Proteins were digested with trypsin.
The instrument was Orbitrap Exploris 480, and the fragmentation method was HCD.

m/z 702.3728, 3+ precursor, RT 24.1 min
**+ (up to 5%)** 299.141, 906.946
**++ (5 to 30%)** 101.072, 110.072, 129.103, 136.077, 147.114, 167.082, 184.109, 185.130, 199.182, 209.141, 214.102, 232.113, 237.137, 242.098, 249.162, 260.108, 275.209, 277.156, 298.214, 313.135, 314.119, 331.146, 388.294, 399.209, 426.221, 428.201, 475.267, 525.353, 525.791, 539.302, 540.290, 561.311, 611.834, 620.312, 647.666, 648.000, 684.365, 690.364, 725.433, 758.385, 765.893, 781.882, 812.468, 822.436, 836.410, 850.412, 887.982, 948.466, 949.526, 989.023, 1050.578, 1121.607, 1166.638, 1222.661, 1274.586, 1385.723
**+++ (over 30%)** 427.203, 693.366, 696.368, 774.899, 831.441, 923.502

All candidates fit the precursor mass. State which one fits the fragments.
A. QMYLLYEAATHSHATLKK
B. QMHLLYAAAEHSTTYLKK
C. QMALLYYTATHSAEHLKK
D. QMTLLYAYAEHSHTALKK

QMALLYYTATHSAEHLKK, listed as C. Count the b and y ions that match: 6 for A, 6 for B, 23 for C and 10 for D.

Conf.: 0.99
Ions assigned: a1 = 101.072; imm. H = 110.072; y1-H2O = 129.103; imm. Y = 136.077; y1 = 147.114; internal AL = 185.130; a2 = 232.113; b2-H2O = 242.098; internal LY-CO = 249.162; b2 = 260.108; y2 = 275.209; internal LY = 277.156; internal ALL = 298.214; b3-H2O = 313.135; b3-NH3 = 314.119; b3 = 331.146; y3 = 388.294; b4-H2O = 426.221; b4-NH3 = 427.203; y8^2 = 475.267; y4 = 525.353; y9^2 = 525.791; b5-H2O = 539.302; b5-NH3 = 540.290; y10^2 = 561.311; y11^2 = 611.834; y12-H2O^2 = 684.365; y12^2 = 693.366; precursor-H2O^3 = 696.368; y6 = 725.433; y13-H2O^2 = 765.893; y13^2 = 774.899; y7 = 812.468; y14-H2O^2 = 822.436; y14^2 = 831.441; y15^2 = 887.982; b16-H2O^2 = 906.946; y16^2 = 923.502; y8 = 949.526; y17^2 = 989.023; y9 = 1050.578; y10 = 1121.607; y11 = 1222.661; y12 = 1385.723